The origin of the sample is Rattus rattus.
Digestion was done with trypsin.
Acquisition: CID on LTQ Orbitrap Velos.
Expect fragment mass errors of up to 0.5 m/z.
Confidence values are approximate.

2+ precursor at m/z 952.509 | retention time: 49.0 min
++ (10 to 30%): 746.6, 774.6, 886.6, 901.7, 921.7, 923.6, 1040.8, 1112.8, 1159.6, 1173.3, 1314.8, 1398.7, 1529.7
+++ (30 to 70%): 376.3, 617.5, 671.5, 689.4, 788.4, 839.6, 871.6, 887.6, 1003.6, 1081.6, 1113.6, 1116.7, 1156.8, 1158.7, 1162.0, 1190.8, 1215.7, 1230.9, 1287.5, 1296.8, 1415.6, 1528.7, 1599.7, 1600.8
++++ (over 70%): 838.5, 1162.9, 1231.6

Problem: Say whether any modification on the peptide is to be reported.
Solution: Yes, it is modified: an iTRAQ 8-plex tag on the N-terminus and carbamidomethylation on C11.

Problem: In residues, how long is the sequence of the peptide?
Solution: 15 residues.

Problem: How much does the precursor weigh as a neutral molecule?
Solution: 1903.003 Da, obtained as 2 × (m/z − 1.00728).

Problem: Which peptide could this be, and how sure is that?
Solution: {"(itraq8)-ALQEGAEIVVC(cam)TPGR": "99%"}

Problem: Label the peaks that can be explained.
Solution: [(376.3, "b(1)"), (617.5, "b(3)"), (689.4, "y(6)"), (746.6, "b(4)"), (788.4, "y(7)"), (901.7, "y(8)"), (1003.6, "b(7)"), (1116.7, "b(8)"), (1158.7, "y(11)"), (1159.6, "y(11)+i"), (1215.7, "b(9)"), (1287.5, "y(12)"), (1296.8, "b(10)-H2O"), (1314.8, "b(10)"), (1398.7, "y(13)-NH3"), (1415.6, "y(13)"), (1528.7, "y(14)"), (1529.7, "y(14)+i")]

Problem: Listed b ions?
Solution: b1, b3, b4, b7, b8, b9 and b10.